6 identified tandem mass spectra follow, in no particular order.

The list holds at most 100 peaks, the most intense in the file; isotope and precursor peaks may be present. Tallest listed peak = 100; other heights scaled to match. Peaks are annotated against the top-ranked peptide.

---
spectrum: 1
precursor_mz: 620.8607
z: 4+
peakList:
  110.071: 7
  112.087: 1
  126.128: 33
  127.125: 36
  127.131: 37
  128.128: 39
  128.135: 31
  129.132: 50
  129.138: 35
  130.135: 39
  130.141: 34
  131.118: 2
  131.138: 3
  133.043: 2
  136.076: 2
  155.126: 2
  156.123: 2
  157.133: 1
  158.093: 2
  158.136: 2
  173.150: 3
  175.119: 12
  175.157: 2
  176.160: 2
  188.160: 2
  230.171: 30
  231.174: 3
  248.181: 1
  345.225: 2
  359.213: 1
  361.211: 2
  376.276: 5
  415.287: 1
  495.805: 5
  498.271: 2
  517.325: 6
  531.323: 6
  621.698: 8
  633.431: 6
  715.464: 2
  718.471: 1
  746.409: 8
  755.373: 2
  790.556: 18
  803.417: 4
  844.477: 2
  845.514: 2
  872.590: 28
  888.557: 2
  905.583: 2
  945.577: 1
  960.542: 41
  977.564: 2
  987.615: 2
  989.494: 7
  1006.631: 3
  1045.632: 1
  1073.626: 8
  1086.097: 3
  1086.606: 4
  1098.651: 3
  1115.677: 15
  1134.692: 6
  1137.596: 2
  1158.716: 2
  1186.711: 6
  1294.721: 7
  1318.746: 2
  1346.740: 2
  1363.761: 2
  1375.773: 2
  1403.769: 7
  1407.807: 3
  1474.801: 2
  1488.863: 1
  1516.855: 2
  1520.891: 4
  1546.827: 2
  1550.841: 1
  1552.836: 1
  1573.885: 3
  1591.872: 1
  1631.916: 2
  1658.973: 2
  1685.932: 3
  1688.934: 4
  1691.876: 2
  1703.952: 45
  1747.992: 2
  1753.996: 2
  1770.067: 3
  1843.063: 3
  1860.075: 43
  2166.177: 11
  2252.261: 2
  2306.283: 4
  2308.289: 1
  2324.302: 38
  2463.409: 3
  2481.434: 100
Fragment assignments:
y1 +K[+229.1629]	376.28
y3 +GK[+229.1629]	790.56
y4 +D	905.58
y5 +T	1006.63
y7 +GA	1134.69
y8 +C[+57.0215]	1294.72
y9 +L	1407.81
y10 +L	1520.89
b1 +[+229.1629]-E	359.21
b3 +K[+229.1629]E	845.51
b4 +D	960.54
b5 +L	1073.63
b6 +L	1186.71
b7 +C[+57.0215]	1346.74
b8 +G	1403.77
b9 +A	1474.80
y4-NH3	888.56
a5	1045.63
a6	1158.72
a7	1318.75
a8	1375.77
immonium C(cam)	133.04
intact tag	230.17
reporter ion	126.13
reporter ion	127.13
reporter ion	127.13
reporter ion	128.13
reporter ion	128.14
reporter ion	129.13
reporter ion	129.14
reporter ion	130.14
reporter ion	130.14
reporter ion	131.14
intact tag isotope	231.17
Peptide call: [+229.1629]-EK[+229.1629]EDLLC[+57.0215]GATDGK[+229.1629]K[+229.1629], confident, 99%
Measured neutral mass: 2479.414 Da
Order not shown by the fragments: K2-E3, G12-K13

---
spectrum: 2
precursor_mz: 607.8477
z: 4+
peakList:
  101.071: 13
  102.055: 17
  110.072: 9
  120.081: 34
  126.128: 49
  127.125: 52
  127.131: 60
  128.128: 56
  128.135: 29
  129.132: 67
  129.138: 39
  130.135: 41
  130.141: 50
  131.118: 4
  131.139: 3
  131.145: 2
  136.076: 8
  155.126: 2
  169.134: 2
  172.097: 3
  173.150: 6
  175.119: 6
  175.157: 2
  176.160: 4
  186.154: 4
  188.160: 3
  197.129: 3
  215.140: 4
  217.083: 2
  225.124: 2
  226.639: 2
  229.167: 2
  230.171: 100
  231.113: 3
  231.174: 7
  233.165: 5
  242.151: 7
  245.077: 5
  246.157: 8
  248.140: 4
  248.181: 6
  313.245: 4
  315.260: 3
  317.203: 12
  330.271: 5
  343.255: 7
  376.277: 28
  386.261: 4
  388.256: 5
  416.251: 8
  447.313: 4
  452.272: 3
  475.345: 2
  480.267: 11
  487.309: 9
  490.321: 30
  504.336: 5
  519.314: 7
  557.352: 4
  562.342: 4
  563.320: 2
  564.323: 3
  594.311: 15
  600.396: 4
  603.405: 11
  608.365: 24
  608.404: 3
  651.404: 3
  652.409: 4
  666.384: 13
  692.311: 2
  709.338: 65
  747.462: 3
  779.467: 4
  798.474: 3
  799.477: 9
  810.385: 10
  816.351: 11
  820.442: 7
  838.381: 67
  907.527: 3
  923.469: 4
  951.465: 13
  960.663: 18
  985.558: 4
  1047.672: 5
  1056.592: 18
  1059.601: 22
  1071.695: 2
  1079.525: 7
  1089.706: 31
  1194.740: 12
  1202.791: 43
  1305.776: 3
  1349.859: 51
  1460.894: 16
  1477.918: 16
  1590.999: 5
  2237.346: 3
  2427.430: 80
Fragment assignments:
y1 +K[+229.1629]	376.28
y2 +N	490.32
y3 +I	603.41
y4 +K[+229.1629]	960.66
y5 +E	1089.71
y6 +L	1202.79
y7 +F	1349.86
y8 +Q	1477.92
y9 +L	1591.00
y13 2+	1056.59
b1 +[+229.1629]-S	317.20
b2 +Y	480.27
b3 +N	594.31
b4 +D	709.34
b5 +E	838.38
b6 +L	951.47
b7 +Q	1079.53
y5-H2O	1071.70
y8-NH3	1460.89
b4-NH3	692.31
a2	452.27
a5	810.39
a6	923.47
internal DE-CO	217.08
internal LQ	242.15
internal DE	245.08
internal EK[+229.1629]	487.31
internal LEK[+229.1629]	600.40
internal FLEK[+229.1629]	747.46
immonium Q	101.07
immonium E	102.06
immonium F	120.08
immonium Y	136.08
intact tag	230.17
reporter ion	126.13
reporter ion	127.13
reporter ion	127.13
reporter ion	128.13
reporter ion	128.14
reporter ion	129.13
reporter ion	129.14
reporter ion	130.14
reporter ion	130.14
reporter ion	131.14
reporter ion	131.15
intact tag isotope	231.17
Peptide call: [+229.1629]-SYNDELQFLEK[+229.1629]INK[+229.1629], confident, 99%
Measured neutral mass: 2427.362 Da
Order not shown by the fragments: none

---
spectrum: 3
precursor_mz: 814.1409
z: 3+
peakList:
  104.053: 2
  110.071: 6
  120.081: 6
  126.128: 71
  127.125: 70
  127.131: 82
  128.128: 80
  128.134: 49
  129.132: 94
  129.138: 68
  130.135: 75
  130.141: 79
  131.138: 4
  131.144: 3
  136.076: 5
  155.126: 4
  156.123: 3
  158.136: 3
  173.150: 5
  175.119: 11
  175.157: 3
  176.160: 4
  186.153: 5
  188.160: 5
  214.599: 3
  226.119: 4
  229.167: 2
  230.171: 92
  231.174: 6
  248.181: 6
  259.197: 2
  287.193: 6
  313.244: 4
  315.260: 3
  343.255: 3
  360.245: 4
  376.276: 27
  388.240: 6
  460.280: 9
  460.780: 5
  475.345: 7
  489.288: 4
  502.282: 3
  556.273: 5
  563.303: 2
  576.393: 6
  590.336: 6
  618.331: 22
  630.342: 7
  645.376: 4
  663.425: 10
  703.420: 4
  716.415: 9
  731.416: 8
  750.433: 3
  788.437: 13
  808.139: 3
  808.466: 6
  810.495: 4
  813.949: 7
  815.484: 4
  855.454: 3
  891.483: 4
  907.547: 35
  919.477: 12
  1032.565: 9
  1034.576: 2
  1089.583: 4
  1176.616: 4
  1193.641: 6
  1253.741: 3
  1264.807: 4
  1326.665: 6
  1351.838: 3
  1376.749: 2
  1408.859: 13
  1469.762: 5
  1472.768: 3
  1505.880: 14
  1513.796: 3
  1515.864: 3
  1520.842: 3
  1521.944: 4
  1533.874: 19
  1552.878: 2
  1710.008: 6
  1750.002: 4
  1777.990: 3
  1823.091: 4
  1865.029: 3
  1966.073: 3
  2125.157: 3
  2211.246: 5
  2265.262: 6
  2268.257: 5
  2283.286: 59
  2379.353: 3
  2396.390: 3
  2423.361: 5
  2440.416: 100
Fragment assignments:
y1 +K[+229.1629]	376.28
y2 +V	475.35
y3 +T	576.39
y4 +S	663.43
y5 +F	810.50
y6 +P	907.55
y7 +K[+229.1629]	1264.81
y8 +S	1351.84
y9 +G	1408.86
y10 +I	1521.94
y12 +GM	1710.01
y13 +I	1823.09
b1 +[+229.1629]-G	287.19
b2 +T	388.24
b3 +T	489.29
b4 +E	618.33
b5 +I	731.42
b6 +G	788.44
b7 +M	919.48
b8 +I	1032.57
b9 +G	1089.58
b10 +S	1176.62
b11 +K[+229.1629]	1533.87
b13 +PF	1777.99
b14 +S	1865.03
b15 +T	1966.07
b11-H2O	1515.86
a1	259.20
a2	360.25
a4	590.34
a5	703.42
a7	891.48
a11	1505.88
a13	1750.00
p-H2O 3+	808.14
p-NH3 3+	808.47
p	2440.42
immonium M	104.05
immonium F	120.08
intact tag	230.17
reporter ion	126.13
reporter ion	127.13
reporter ion	127.13
reporter ion	128.13
reporter ion	128.13
reporter ion	129.13
reporter ion	129.14
reporter ion	130.14
reporter ion	130.14
reporter ion	131.14
reporter ion	131.14
intact tag isotope	231.17
Peptide call: [+229.1629]-GTTEIGMIGSK[+229.1629]PFSTVK[+229.1629], confident, 99%
Measured neutral mass: 2439.401 Da
Order not shown by the fragments: none

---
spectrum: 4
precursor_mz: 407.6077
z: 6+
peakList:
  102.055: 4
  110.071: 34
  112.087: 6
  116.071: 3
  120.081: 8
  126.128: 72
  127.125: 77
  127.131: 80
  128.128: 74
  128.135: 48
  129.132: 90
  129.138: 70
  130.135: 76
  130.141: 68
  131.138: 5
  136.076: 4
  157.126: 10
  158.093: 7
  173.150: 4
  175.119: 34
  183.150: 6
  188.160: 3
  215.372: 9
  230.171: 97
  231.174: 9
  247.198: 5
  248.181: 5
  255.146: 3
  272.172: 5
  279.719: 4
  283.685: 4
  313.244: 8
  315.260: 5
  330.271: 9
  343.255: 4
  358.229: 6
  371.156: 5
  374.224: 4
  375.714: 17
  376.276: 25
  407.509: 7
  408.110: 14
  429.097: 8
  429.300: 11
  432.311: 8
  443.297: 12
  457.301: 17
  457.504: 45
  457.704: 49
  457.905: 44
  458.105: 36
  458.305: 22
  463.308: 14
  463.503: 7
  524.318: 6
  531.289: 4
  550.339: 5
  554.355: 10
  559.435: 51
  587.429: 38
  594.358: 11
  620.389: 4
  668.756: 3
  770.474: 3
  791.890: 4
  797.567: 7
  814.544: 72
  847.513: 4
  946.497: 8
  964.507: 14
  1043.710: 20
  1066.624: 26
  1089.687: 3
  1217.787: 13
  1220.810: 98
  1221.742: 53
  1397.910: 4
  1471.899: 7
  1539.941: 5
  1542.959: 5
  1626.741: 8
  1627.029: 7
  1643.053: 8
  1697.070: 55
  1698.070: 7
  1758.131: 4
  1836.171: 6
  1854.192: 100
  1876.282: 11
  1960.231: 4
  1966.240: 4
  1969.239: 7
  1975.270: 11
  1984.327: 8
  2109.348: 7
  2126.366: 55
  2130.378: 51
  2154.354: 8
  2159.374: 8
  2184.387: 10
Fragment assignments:
y1 +R	175.12
y2 +P	272.17
y5 +GK[+229.1629]K[+229.1629]	1043.71
y10	1854.19
b1 +[+229.1629]-K[+229.1629]	587.43
b3 +PL	797.57
b6 +NK[+229.1629]E	1397.91
y1-NH3	158.09
y2-NH3	255.15
y8-NH3	1627.03
y10-H2O	1836.17
a1	559.44
p 2+	1220.81
immonium E	102.06
immonium R-NH3	112.09
intact tag	230.17
reporter ion	126.13
reporter ion	127.13
reporter ion	127.13
reporter ion	128.13
reporter ion	128.14
reporter ion	129.13
reporter ion	129.14
reporter ion	130.14
reporter ion	130.14
reporter ion	131.14
intact tag isotope	231.17
Peptide call: [+229.1629]-K[+229.1629]PLNK[+229.1629]EGK[+229.1629]K[+229.1629]PR, confident, 99%
Measured neutral mass: 2439.603 Da
Order not shown by the fragments: P2-L3, N4-E6, G7-K9

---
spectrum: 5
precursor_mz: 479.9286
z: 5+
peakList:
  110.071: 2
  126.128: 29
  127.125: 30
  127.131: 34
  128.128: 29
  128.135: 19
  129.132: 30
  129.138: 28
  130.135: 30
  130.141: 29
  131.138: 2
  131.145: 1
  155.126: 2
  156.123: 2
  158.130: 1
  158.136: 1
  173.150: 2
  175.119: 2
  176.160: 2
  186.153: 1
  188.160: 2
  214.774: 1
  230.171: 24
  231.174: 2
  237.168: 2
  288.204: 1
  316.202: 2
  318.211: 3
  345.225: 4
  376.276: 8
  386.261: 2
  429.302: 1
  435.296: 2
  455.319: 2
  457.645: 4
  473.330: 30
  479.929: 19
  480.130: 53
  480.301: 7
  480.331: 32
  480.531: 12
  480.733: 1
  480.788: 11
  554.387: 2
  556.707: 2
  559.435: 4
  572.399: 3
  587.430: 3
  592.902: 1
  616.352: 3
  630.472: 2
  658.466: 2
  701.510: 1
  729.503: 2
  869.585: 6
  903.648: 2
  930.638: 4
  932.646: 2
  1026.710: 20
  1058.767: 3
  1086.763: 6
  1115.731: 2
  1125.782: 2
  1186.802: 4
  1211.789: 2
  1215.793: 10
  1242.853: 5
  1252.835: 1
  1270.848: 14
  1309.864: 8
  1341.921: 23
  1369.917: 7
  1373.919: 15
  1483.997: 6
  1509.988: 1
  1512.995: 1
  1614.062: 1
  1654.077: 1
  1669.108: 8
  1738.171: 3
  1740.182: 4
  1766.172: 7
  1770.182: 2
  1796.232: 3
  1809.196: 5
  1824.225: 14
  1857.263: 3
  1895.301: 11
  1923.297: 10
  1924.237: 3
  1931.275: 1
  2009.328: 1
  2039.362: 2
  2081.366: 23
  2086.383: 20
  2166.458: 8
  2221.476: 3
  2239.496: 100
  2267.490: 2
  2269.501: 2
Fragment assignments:
y1 +K[+229.1629]	376.28
y2 +P	473.33
y2 2+	237.17
y3 +V	572.40
y5 +PK[+229.1629]	1026.71
y6 +V	1125.78
y8 +PS	1309.86
y10 +AK[+229.1629]	1738.17
y10 2+	869.59
y11 +A	1809.20
b1 +[+229.1629]-K[+229.1629]	587.43
b2 +A	658.47
b3 +A	729.50
b4 +K[+229.1629]	1086.76
b6 +PS	1270.85
b7 +V	1369.92
b9 +PK[+229.1629]	1824.23
b10 +V	1923.30
y2-H2O	455.32
y3-H2O	554.39
b6-H2O	1252.84
a1	559.44
a2	630.47
a3	701.51
a4	1058.77
a6	1242.85
a7	1341.92
a9	1796.23
a10	1895.30
p 5+	479.93
intact tag	230.17
reporter ion	126.13
reporter ion	127.13
reporter ion	127.13
reporter ion	128.13
reporter ion	128.14
reporter ion	129.13
reporter ion	129.14
reporter ion	130.14
reporter ion	130.14
reporter ion	131.14
reporter ion	131.15
intact tag isotope	231.17
p 5+ isotope	480.13
p 5+ 2nd isotope	480.33
p 5+ 3rd isotope	480.53
Peptide call: [+229.1629]-K[+229.1629]AAK[+229.1629]PSVPK[+229.1629]VPK[+229.1629], confident, 99%
Measured neutral mass: 2394.607 Da
Order not shown by the fragments: P5-S6, P8-K9

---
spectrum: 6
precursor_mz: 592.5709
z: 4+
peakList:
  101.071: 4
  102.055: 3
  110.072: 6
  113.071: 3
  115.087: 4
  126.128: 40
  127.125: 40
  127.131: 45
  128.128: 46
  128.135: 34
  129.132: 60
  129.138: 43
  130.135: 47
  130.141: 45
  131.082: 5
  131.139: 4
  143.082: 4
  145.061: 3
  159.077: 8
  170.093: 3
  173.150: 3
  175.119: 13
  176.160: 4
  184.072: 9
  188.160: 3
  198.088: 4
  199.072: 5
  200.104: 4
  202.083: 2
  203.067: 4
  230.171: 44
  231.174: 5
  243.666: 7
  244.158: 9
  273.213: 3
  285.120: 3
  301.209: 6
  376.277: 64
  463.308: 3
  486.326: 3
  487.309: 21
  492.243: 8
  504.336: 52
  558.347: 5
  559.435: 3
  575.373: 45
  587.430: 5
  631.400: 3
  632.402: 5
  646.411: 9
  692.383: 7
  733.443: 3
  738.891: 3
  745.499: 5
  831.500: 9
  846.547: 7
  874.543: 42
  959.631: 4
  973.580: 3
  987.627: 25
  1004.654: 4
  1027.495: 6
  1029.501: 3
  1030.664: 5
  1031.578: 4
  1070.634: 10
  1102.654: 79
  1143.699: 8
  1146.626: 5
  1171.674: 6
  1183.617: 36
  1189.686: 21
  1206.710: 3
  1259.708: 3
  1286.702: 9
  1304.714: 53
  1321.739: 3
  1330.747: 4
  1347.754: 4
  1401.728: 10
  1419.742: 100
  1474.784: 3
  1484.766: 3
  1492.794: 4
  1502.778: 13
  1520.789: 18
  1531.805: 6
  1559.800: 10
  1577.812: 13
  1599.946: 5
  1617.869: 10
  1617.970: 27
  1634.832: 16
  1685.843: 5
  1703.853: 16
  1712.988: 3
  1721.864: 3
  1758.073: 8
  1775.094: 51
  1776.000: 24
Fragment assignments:
y1 +K[+229.1629]	376.28
y2 +Q	504.34
y3 +A	575.37
y4 +A	646.41
y5 +S	733.44
b1 +[+229.1629]-K[+229.1629]	587.43
b3 +SA	745.50
b4 +E	874.54
b5 +I	987.63
b6 +D	1102.65
b7 +S	1189.69
b8 +D	1304.71
b9 +D	1419.74
b10 +T	1520.79
b11 +G	1577.81
b12 +G	1634.83
b13 +S	1721.86
y2-H2O	486.33
y2-NH3	487.31
y2-NH3 2+	244.16
y3-NH3	558.35
b7-H2O	1171.67
b8-H2O	1286.70
b9-H2O	1401.73
b10-H2O	1502.78
b11-H2O	1559.80
b13-H2O	1703.85
a1	559.44
a4	846.55
a5	959.63
a10	1492.79
internal AA-CO	115.09
internal SA-CO	131.08
internal AA	143.08
internal GS	145.06
internal SA	159.08
internal GGS-H2O	184.07
internal AQ	200.10
internal GGS	202.08
internal DS	203.07
immonium Q	101.07
immonium E	102.06
intact tag	230.17
reporter ion	126.13
reporter ion	127.13
reporter ion	127.13
reporter ion	128.13
reporter ion	128.14
reporter ion	129.13
reporter ion	129.14
reporter ion	130.14
reporter ion	130.14
reporter ion	131.14
intact tag isotope	231.17
Peptide call: [+229.1629]-K[+229.1629]SAEIDSDDTGGSAAQK[+229.1629], confident, 99%
Measured neutral mass: 2366.254 Da
Order not shown by the fragments: S2-A3

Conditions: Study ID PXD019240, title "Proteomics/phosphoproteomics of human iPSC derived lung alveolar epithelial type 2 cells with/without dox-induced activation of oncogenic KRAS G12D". Taxon: Homo sapiens. The digesting enzyme was trypsin. Which instrument? Q Exactive HF-X. Fragment m/z values are singly charged equivalents where a charge could be assigned, and as recorded otherwise.